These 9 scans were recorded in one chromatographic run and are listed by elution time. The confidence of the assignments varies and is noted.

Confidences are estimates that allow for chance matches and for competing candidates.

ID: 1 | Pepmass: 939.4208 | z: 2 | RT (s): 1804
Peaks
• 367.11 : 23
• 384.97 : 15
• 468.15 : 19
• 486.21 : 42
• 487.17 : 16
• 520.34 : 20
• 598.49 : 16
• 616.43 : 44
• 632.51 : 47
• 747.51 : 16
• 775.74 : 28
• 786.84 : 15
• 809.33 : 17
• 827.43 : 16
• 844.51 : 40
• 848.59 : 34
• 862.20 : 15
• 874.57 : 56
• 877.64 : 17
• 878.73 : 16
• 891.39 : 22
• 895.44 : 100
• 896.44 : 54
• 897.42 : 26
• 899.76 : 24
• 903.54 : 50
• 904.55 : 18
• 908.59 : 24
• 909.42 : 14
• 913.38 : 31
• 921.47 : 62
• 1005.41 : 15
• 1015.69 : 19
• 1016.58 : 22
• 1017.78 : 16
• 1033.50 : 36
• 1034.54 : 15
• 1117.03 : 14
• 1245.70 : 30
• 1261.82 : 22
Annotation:
y(6) 632.51
y(7) 747.51
y(8) 844.51
y(12) 1261.82
y(16)²⁺ 874.57
b(5) 616.43
b(9) 1033.50
b(11) 1245.70
b(5)-H2O 598.49
b(9)-NH3 1016.58
b(9) iso1 1034.54
Plausible peptides:
1. ERNTDQASMPDNTAAQK selected as M+1 (very low)
2. ERNTDQ(deam)ASMPDNTAAQK (very low)
3. ERN(deam)TDQASMPDNTAAQK (very low)

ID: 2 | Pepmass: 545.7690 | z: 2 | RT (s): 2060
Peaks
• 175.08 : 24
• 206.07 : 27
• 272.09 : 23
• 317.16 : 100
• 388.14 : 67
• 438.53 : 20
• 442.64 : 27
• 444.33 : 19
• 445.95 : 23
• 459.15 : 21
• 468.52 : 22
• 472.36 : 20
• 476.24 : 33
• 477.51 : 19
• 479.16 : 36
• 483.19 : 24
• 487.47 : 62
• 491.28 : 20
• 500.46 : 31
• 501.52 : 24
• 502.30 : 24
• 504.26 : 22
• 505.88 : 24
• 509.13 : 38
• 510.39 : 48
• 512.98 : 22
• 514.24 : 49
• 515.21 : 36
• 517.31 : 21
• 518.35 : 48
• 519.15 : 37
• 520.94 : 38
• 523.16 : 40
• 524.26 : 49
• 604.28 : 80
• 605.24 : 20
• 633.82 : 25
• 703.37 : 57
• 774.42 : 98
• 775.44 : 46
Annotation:
y(1) 175.08
y(4) 476.24
y(5) 604.28
y(6) 703.37
y(7) 774.42
b(2) 317.16
b(3) 388.14
y(5) iso1 605.24
y(7) iso1 775.44
Plausible peptides:
1. (cam)-MQAVQEATR (medium)
2. M(cam)QAVQEATR (very low)
Same sequence; the site is what is uncertain.

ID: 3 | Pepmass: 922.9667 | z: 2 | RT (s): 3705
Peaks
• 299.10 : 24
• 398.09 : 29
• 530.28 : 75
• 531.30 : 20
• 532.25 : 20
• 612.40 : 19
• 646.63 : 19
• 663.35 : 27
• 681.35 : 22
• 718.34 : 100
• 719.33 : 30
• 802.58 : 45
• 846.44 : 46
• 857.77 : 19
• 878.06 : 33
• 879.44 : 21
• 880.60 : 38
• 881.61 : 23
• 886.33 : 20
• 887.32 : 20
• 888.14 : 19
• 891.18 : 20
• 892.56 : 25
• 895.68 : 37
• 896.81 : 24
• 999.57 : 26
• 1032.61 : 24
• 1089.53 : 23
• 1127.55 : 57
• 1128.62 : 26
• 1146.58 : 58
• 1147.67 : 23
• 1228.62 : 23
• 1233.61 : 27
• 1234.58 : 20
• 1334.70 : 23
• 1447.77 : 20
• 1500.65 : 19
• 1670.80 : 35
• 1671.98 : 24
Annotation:
y(5) 530.28
y(7) 718.34
y(8) 846.44
y(10) 1032.61
y(11) 1089.53
y(12) 1146.58
y(13) 1233.61
y(14) 1334.70
y(15) 1447.77
y(17)²⁺ 802.58
b(3) 299.10
b(6) 612.40
b(11) 999.57
b(12) 1127.55
b(16) 1500.65
b(18) 1670.80
b(7)-H2O 681.35
y(5) iso1 531.30
y(7) iso1 719.33
b(12) iso1 1128.62
y(12) iso1 1147.67
y(13) iso1 1234.58
b(18) iso1 1671.98
Plausible peptides:
1. (cam)-AIGVLTSGGDAQGMNAAVR (medium)

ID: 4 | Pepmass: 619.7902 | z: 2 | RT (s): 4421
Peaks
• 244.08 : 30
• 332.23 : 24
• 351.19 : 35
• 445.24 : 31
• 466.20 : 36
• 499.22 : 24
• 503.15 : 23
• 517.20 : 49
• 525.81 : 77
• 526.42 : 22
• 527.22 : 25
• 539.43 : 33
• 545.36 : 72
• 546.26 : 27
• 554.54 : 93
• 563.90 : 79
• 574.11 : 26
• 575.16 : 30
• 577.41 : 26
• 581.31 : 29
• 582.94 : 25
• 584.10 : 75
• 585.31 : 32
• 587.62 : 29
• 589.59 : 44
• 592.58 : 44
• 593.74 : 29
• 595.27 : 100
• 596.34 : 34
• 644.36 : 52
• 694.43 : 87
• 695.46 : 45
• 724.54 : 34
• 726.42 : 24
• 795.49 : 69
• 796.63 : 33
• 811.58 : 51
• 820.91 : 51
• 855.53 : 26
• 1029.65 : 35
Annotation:
y(3) 466.20
y(4) 595.27
y(5) 694.43
y(8)²⁺ 525.81
b(5) 545.36
b(6) 644.36
y(4)-H2O 577.41
b(5)-H2O 527.22
b(5) iso1 546.26
y(4) iso1 596.34
y(5) iso1 695.46
Plausible peptides:
1. GMQDLVED(cam)FK (very low)
2. GMQDLVEDFK(cam) (very low)
Same sequence; the site is what is uncertain.

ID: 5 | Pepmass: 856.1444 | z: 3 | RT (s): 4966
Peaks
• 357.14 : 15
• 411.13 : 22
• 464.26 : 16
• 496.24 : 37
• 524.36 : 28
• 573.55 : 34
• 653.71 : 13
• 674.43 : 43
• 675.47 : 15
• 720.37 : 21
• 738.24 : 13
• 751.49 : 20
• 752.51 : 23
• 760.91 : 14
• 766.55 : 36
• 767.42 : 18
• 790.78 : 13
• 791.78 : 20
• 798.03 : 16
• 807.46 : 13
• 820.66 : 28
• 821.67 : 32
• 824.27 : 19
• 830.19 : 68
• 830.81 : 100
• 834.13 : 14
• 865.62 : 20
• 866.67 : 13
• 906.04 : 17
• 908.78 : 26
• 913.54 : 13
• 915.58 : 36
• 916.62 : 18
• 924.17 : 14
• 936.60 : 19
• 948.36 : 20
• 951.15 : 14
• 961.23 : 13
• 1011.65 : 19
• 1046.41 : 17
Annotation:
y(4) 464.26
y(6) 674.43
y(10)²⁺ 573.55
y(14)²⁺ 751.49
b(6) 766.55
b(7) 865.62
b(8) 936.60
y(6) iso1 675.47
b(6) iso1 767.42
b(7) iso1 866.67
Plausible peptides:
1. (carb)-RLNIIIVAEGAIDTQNKPITSEK (very low)

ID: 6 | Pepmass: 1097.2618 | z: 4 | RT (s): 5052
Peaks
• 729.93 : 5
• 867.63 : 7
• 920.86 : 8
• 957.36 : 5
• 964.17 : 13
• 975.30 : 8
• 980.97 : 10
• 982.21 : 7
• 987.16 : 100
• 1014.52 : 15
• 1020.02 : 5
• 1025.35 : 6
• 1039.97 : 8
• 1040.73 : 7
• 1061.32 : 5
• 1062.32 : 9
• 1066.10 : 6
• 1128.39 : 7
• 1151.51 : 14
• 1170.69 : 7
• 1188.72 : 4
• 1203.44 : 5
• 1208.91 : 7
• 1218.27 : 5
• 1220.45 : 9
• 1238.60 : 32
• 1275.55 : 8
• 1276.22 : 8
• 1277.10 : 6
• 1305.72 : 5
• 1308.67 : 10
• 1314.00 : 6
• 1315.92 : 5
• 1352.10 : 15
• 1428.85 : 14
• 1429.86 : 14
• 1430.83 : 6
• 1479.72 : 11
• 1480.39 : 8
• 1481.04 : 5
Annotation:
y(11) 1188.72
y(17)²⁺ 964.17
y(21)²⁺ 1151.51
y(24)²⁺ 1352.10
y(36)³⁺ 1308.67
b(12) 1428.85
b(12) iso1 1429.86
Plausible peptides:
1. FWEVISDEHGIDPTGTYHGDSDLQLDRISVYYNEATGGK selected as M+1 (very low)
2. FWEVISDEHGIDPTGTYHGDSDLQLDRISVYYN(deam)EATGGK (very low)

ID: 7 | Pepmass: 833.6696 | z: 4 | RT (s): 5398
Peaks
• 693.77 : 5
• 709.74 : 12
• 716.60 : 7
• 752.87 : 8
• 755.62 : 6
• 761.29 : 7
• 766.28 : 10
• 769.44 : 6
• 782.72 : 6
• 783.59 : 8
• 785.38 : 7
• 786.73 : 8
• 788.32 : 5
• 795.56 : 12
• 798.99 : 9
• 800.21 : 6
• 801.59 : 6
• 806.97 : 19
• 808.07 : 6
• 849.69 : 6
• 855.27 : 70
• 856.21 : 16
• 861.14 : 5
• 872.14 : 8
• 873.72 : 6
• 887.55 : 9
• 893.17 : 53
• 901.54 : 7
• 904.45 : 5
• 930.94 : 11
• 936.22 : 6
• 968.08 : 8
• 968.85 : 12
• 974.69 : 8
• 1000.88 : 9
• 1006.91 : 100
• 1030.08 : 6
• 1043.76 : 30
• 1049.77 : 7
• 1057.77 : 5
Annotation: none
Plausible peptides: unknown

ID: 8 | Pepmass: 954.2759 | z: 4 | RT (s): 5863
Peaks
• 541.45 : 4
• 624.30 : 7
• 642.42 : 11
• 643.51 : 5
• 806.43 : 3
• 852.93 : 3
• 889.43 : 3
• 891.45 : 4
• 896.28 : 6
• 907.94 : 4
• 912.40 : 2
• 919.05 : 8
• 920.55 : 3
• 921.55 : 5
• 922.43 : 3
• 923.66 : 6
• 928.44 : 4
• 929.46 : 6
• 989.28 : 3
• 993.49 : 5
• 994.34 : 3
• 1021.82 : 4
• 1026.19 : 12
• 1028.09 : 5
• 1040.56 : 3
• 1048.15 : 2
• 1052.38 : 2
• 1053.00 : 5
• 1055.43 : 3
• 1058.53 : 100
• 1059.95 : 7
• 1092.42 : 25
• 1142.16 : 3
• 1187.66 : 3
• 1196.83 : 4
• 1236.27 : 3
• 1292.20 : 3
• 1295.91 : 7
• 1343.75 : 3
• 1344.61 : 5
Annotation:
y(23)²⁺ 1343.75
b(6) 541.45
b(7) 642.42
b(7)-H2O 624.30
b(7) iso1 643.51
Plausible peptides:
1. AALGDLTPPPPPPPQQQQQQLTAFLQQLQALKPPR selected as M+1 (low)

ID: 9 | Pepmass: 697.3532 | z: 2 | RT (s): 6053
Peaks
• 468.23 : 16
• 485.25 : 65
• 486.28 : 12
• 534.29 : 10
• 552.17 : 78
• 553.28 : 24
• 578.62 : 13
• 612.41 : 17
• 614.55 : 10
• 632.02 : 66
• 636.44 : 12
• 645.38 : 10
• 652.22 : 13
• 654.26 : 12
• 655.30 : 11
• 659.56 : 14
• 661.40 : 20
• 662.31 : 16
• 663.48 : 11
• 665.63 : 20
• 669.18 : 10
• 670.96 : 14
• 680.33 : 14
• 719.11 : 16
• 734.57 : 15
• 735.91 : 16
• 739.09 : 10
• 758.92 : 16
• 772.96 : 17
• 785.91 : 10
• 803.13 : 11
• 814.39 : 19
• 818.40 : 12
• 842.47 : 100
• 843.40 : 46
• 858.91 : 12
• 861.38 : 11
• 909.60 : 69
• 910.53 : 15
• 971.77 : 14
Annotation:
y(4) 552.17
y(7) 909.60
b(4) 485.25
b(7) 842.47
y(4)-H2O 534.29
b(4)-NH3 468.23
b(4) iso1 486.28
y(4) iso1 553.28
b(7) iso1 843.40
y(7) iso1 910.53
Plausible peptides:
1. QNLEPLFEQYI (very low)

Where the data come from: Derived from Homo sapiens. Conditions of this sample: strain: 38HK (HPV38 E6/E7-transformed keratinocytes); material: nuclear protein extract; extract: tandem affinity purification (IgG then calmodulin). The digest was prepared with trypsin. Recorded with CID fragmentation (instrument: LTQ Orbitrap Elite). Expect fragment mass errors of up to 0.5 m/z.